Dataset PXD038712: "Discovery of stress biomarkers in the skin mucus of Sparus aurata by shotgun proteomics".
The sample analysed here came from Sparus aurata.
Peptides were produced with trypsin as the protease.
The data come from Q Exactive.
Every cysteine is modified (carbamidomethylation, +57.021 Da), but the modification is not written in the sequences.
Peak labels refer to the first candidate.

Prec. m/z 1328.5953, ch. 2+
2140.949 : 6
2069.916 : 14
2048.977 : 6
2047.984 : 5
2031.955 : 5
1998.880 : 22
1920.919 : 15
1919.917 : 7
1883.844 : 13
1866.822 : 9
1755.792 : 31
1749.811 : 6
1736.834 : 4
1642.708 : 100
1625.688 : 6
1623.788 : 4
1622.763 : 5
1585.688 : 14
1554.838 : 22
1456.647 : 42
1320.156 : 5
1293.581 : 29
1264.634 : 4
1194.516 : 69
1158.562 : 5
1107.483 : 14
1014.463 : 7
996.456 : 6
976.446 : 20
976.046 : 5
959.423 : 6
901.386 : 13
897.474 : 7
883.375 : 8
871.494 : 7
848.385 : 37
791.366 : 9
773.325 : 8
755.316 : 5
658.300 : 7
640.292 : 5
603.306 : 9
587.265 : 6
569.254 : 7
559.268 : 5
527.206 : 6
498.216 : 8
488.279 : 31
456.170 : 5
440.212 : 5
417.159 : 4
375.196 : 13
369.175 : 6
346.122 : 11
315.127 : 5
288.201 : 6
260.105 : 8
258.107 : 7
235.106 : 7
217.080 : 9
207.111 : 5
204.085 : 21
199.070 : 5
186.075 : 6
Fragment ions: {"y3": 375.20, "y4": 488.28, "y5": 603.31, "y7": 791.37, "y8": 848.39, "y9": 976.45, "y10": 1107.48, "y11": 1194.52, "y12": 1293.58, "y13": 1456.65, "y14": 1585.69, "y15": 1642.71, "y16": 1755.79, "y17": 1883.84, "y18": 1998.88, "y19": 2069.92, "y20": 2140.95, "b6": 587.27, "b7": 658.30, "b8": 773.33, "b9": 901.39, "b10": 1014.46, "y9-NH3": 959.42, "y15-NH3": 1625.69, "y17-NH3": 1866.82, "b4-H2O": 369.18, "b5-H2O": 498.22, "b6-H2O": 569.25, "b7-H2O": 640.29, "b8-H2O": 755.32, "b9-H2O": 883.38, "b10-H2O": 996.46, "a6": 559.27, "int SE-H2O": 199.07, "int SE": 217.08, "int AAD": 258.11, "int MQ": 260.11, "int ADQ": 315.13, "int SEE": 346.12, "int SEEA": 417.16}
Top candidate: GLSEEAADQIGEYVSMQGGMDLAER, 99%
Chemical formula: C109H174N30O43S2; Theoretical neutral mass: 2655.1792 Da; Bonds covered: 17 of 24; From protein: histidine--tRNA ligase (HARS1, A0A671VC14); Protein positions: 258-282; Species: Sparus aurata; Precursor neutral mass: 2655.176 Da